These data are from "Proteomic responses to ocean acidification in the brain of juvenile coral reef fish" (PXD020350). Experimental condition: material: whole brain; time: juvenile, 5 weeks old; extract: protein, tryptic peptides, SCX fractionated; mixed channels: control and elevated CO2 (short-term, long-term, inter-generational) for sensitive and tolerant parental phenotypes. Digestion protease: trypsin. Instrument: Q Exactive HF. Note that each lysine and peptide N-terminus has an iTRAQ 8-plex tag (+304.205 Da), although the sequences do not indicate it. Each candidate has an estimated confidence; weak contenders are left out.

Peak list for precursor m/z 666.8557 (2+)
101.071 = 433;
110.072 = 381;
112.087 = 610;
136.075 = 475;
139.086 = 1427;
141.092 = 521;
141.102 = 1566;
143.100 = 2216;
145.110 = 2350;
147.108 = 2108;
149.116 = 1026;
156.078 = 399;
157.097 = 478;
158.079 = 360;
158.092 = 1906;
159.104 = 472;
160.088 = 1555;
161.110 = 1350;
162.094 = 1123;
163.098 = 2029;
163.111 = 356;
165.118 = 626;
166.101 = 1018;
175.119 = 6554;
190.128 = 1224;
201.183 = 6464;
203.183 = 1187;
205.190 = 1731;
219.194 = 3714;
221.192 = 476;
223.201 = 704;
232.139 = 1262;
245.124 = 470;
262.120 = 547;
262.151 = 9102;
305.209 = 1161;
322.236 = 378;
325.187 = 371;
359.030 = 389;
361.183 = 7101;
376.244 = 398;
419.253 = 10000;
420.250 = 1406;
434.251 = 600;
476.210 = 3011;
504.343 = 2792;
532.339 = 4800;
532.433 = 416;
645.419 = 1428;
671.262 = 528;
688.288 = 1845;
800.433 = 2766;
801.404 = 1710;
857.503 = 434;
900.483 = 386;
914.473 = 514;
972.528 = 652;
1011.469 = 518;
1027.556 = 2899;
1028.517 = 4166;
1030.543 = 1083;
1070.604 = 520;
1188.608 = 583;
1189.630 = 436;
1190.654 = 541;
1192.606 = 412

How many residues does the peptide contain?
Peptide length = 9 residues.

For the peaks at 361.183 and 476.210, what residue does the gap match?
gap=115.027; residue=aspartate (D); residue mass=115.027

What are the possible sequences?
NILPDDGER - secure

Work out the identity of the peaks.
mz,ion
419.253,b1
361.183,y3
175.119,y1
532.339,b2
476.210,y4
504.343,a2
158.092,y1-NH3
688.288,y6
645.419,b3
972.528,b6
112.087,imm R-NH3
671.262,y6-NH3
857.503,b5